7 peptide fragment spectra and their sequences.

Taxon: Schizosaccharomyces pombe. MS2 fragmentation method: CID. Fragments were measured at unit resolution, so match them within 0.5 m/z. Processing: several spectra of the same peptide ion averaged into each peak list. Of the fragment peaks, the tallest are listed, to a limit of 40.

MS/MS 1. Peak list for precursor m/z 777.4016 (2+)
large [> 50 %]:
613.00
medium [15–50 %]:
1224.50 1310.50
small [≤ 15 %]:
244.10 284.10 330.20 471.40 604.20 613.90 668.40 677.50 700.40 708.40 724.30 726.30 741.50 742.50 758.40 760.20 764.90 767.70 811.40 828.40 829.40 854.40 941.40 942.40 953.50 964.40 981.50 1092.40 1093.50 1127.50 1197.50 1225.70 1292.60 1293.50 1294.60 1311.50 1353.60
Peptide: SIEPWLQNDNIPK
Assignment confidence: 99%
Mods: none
Protein match: Succinate dehydrogenase [ubiquinone] iron-sulfur subunit, mitochondrial (sdh2, P21911)
Organism: Schizosaccharomyces pombe
Peaks accounted for: y2 244.10 | y6 700.40 | y7 828.40 | y8 941.40 | y10 1224.50 | y11++ 677.50 | b6 726.30 | b7 854.40 | b10 1197.50 | b11 1310.50 | b6-H2O 708.40 | b11-H2O 1292.60 | b11-NH3 1293.50 | y10++ or b5 613.00 | y7 iso1 829.40 | y8 iso1 942.40 | y10 iso1 1225.70 | b11-NH3 iso1 1294.60 | b11 iso1 1311.50

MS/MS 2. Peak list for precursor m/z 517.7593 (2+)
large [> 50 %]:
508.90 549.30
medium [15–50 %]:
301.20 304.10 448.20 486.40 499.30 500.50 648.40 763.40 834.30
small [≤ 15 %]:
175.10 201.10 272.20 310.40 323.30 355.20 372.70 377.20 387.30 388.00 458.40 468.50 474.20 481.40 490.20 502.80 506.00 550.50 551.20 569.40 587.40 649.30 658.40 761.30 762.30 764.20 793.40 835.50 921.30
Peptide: ISADVTASDR
Assignment confidence: 99%
Mods: none
Protein match: Pre-mRNA-splicing factor cwf11 (cwf11, O94508)
Organism: Schizosaccharomyces pombe
Peaks accounted for: y1 175.10 | y3 377.20 | y4 448.20 | y5 549.30 | y6 648.40 | y7 763.40 | y8 834.30 | b2 201.10 | b3 272.20 | b4 387.30 | b5 486.40 | b6 587.40 | b7 658.40 | b6-H2O 569.40 | precursor-H2O++ 508.90 | y6 iso1 649.30

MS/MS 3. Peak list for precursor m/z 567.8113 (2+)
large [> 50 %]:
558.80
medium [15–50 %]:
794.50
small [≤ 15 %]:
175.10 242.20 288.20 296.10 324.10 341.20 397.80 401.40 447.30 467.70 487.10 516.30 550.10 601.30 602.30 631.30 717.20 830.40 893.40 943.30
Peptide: QLVYDDLIR
Assignment confidence: 99%
Mods: none
Protein match: Long-chain-fatty-acid--CoA ligase 1 (lcf1, O60135)
Organism: Schizosaccharomyces pombe
Peaks accounted for: y1 175.10 | y2 288.20 | y4 516.30 | y5 631.30 | y6 794.50 | y7 893.40 | y7++ 447.30 | b3 341.20 | b3-NH3 324.10 | b4-NH3 487.10 | b5-H2O 601.30 | b7-NH3 830.40 | precursor-H2O++ 558.80

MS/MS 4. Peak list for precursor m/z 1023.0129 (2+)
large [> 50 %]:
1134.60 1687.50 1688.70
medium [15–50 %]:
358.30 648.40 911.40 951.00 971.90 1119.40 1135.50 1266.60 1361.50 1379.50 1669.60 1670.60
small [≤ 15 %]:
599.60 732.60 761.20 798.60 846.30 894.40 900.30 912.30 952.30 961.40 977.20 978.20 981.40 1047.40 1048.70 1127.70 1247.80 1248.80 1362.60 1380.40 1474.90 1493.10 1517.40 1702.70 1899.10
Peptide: NEVDIINISFGEDAGIPNK
Assignment confidence: 99%
Mods: none
Protein match: Tripeptidyl-peptidase 2 homolog (tpp2, Q9UT05)
Organism: Schizosaccharomyces pombe
Peaks accounted for: y3 358.30 | y9 900.30 | y10 1047.40 | y11 1134.60 | y12 1247.80 | y13 1361.50 | y14 1474.90 | y16 1702.70 | b8 911.40 | b14 1517.40 | b16 1687.50 | b8-NH3 894.40 | b9-NH3 981.40 | b16-H2O 1669.60 | b8 iso1 912.30 | y11 iso1 1135.50 | y12 iso1 1248.80 | y13 iso1 1362.60 | b16-H2O iso1 1670.60 | b16 iso1 1688.70

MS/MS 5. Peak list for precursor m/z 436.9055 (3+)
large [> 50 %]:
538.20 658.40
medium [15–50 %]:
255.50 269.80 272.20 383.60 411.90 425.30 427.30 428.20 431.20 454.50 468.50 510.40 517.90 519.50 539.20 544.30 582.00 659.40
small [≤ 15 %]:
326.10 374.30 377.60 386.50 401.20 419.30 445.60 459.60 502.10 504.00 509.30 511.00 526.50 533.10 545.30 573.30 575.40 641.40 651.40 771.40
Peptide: RDEHINGLVQK
Assignment confidence: 99%
Mods: none
Protein match: Large ribosomal subunit protein uL30B (rpl702, P25457)
Organism: Schizosaccharomyces pombe
Peaks accounted for: y5 544.30 | y6 658.40 | y7 771.40 | y7++ 386.50 | y9++ 519.50 | b2 272.20 | b3 401.20 | b4 538.20 | b4++ 269.80 | b5 651.40 | b5++ 326.10 | b6++ 383.60 | b7++ 411.90 | b8++ 468.50 | b9++ 517.90 | b10++ 582.00 | y6-NH3 641.40 | y3 or b6-H2O++ 374.30 | precursor-H2O+++ 431.20 | b4 iso1 539.20 | y5 iso1 545.30

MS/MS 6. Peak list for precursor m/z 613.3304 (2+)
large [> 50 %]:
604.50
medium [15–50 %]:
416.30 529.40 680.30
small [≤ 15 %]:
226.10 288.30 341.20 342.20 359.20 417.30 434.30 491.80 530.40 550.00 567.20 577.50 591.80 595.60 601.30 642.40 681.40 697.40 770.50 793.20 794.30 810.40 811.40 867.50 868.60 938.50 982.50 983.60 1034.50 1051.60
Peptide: QDDPQLLQLR
Assignment confidence: 99%
Mods: none
Protein match: Intermembrane lipid transfer protein vps1302 (vps1302, O42926)
Organism: Schizosaccharomyces pombe
Peaks accounted for: y2 288.30 | y3 416.30 | y4 529.40 | y5 642.40 | y7 867.50 | y7++ 434.30 | y8 982.50 | b3 359.20 | b6 697.40 | b7 810.40 | b8 938.50 | b9 1051.60 | b2-H2O 226.10 | b3-H2O 341.20 | b5-NH3 567.20 | b6-NH3 680.30 | b9-NH3 1034.50 | precursor-H2O++ 604.50 | y3 iso1 417.30 | y4 iso1 530.40 | b6-NH3 iso1 681.40 | b7 iso1 811.40 | y7 iso1 868.60 | y8 iso1 983.60

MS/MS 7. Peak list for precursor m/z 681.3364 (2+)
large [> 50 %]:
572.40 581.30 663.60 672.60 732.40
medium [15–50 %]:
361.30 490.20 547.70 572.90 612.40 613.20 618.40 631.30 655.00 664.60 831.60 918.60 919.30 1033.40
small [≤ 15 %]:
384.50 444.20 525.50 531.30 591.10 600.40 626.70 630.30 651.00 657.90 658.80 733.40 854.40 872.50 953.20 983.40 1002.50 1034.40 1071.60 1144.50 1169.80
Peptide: SLQDSVNQESVR
Assignment confidence: 99%
Mods: none
Protein match: Serine/threonine-protein kinase tor1 (tor1, O14356)
Organism: Schizosaccharomyces pombe
Peaks accounted for: y3 361.30 | y4 490.20 | y5 618.40 | y6 732.40 | y7 831.60 | y8 918.60 | y9 1033.40 | y10++ 581.30 | b4 444.20 | b5 531.30 | b6 630.30 | b8 872.50 | y5-H2O 600.40 | y10-NH3 1144.50 | b6-H2O 612.40 | b8-H2O 854.40 | b9-H2O 983.40 | b10-NH3 1071.60 | precursor-H2O++ 672.60 | y6 iso1 733.40 | y9 iso1 1034.40